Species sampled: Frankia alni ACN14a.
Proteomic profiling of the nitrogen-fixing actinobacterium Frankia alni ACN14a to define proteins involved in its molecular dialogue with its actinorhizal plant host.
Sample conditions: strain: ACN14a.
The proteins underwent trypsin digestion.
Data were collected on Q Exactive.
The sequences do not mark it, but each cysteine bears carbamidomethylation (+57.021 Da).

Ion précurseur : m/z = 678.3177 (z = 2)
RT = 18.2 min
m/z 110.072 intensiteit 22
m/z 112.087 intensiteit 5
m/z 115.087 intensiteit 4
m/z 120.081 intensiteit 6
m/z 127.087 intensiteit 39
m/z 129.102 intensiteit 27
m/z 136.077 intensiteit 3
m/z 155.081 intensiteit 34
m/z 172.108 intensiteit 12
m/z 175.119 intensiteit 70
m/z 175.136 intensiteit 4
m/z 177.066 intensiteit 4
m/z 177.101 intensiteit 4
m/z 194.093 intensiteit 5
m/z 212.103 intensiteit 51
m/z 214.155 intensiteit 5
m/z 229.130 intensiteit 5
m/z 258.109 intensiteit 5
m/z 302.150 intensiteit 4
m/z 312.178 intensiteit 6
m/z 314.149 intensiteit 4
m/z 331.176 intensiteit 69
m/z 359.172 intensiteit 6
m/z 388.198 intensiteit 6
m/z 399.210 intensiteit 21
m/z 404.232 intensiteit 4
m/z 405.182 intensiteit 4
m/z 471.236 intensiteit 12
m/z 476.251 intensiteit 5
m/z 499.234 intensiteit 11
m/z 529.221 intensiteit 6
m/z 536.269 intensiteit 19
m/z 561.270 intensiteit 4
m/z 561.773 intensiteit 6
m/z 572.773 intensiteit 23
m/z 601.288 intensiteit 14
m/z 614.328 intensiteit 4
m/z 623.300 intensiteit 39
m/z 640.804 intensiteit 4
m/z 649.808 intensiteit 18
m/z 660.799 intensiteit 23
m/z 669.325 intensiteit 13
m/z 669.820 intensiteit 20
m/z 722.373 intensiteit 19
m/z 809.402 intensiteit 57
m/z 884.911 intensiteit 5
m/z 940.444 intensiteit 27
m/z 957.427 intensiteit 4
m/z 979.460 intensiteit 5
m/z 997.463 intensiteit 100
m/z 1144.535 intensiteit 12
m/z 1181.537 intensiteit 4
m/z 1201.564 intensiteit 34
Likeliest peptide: GPGFGMSVSHSHR
Reliability: 99%
Lower-ranked matches: none found
Mods: none
Elemental formula: C57H86N20O17S
Share of listed intensity explained: 80%
Backbone bonds with an ion: 12 of 12
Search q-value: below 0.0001
Source protein: Large ribosomal subunit protein bL28 (rpmB, Q0RDM4)
Protein positions: 14-26
Species: Frankia alni
Explained peaks:
  997.463 y9
  175.119 y1
  331.176 a4
  809.402 y7
  212.103 b3
  127.087 a2
  623.300 y5
  155.081 b2
  1201.564 y11
  940.444 y8
  572.773 y10^2+
  110.072 Imm-H
  399.210 y3
  536.269 y4
  722.373 y6
  649.808 y12^2+
  601.288 y11^2+
  1144.535 y10
  499.234 y9^2+
  359.172 b4
  529.221 b6-H2O
  120.081 Imm-F
  312.178 y2
  112.087 Imm-R-NH3
  979.460 y9-H2O
  194.093 b3-H2O
  640.804 y12-H2O^2+
  405.182 internal MSVS
  302.150 internal PGF
  957.427 b10